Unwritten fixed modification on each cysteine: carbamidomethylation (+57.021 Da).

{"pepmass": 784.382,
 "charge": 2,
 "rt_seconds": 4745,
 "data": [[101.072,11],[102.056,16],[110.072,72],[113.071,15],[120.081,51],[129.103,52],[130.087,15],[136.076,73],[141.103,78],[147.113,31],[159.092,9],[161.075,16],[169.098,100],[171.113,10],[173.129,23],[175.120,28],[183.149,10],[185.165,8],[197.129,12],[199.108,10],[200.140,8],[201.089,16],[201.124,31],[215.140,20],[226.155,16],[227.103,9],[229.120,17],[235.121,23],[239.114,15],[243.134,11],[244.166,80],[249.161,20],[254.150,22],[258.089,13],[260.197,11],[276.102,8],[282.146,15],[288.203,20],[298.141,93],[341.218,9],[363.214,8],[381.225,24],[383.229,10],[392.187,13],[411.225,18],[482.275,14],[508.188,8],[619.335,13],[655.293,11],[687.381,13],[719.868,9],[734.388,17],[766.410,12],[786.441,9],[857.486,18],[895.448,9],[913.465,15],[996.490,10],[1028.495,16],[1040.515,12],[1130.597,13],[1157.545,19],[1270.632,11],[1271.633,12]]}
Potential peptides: {"PAELEDFFHTHPK": "99%"}
Mods: none
Molecular formula: C73H102N18O21
Monoisotopic mass: 1566.7467 Da
Explained intensity: 63%
Bond coverage: 11 of 12
From protein: Medium-chain acyl-CoA ligase ACSF2, mitochondrial (ACSF2, Q96CM8)
Position in protein: 522-534
Neutral mass: 1566.749 Da
Stretches of unproven order: P1-A2
Fragment ions:
- 102.056: imm E
- 110.072: imm H
- 120.081: imm F
- 129.103: y1-H2O
- 130.087: y1-NH3
- 141.103: a2
- 147.113: y1
- 169.098: b2
- 201.089: AE internal
- 215.140: EL-CO internal
- 226.155: y2-H2O
- 235.121: HP internal
- 239.114: HT internal
- 243.134: EL internal
- 244.166: y2
- 298.141: b3
- 363.214: y3-H2O
- 381.225: y3
- 383.229: a4
- 411.225: b4
- 482.275: y4
- 619.335: y5
- 655.293: b6
- 766.410: y6
- 895.448: y7-H2O
- 913.465: y7
- 1028.495: y8
- 1157.545: y9
- 1270.632: y10
- 1271.633: y10 iso1

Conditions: Material from Homo sapiens was analysed. Sample details: material: liver tissue; method: LC-MS/MS, Q Exactive HF. Frag. method: HCD.